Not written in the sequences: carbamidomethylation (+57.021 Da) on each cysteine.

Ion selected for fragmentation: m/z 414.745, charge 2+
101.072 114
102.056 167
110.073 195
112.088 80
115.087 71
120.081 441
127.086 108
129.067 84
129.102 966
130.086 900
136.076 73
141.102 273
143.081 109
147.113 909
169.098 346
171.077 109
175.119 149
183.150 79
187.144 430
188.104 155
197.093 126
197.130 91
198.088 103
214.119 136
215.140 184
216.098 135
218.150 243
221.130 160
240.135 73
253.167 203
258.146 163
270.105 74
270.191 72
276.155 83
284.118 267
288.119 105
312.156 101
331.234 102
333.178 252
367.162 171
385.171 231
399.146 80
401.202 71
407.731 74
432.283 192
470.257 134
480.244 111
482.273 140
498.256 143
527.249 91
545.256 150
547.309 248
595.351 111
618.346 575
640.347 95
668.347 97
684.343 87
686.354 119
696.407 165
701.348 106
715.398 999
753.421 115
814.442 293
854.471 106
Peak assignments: 147.113 (y1) | 218.150 (y2) | 331.234 (y3) | 432.283 (y4) | 547.309 (y5) | 618.346 (y6) | 715.398 (y7) | 498.256 (b5) | 129.102 (y1-H2O) | 130.086 (y1-NH3) | 480.244 (b5-H2O) | 183.150 (a2) | 288.119 (int ADT) | 385.171 (int PADT) | 401.202 (int ADTL)
Candidates:
* IPADTLAK (confidence 99%)
Share of listed intensity explained: 45%
Cleavages seen: 7 of 7
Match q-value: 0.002
Protein's organism: Rattus norvegicus
Precursor neutral mass: 827.475 Da
Order taken from the database: none

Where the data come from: Source organism: Rattus norvegicus. Experimental condition: material: primary hippocampal neurons, immunoprecipitate; time: 10 days in vitro. The enzyme used for digestion was trypsin. Note that the instrument was Q Exactive HF-X. Where isotope peaks gave a fragment's charge, it was converted to its singly charged m/z.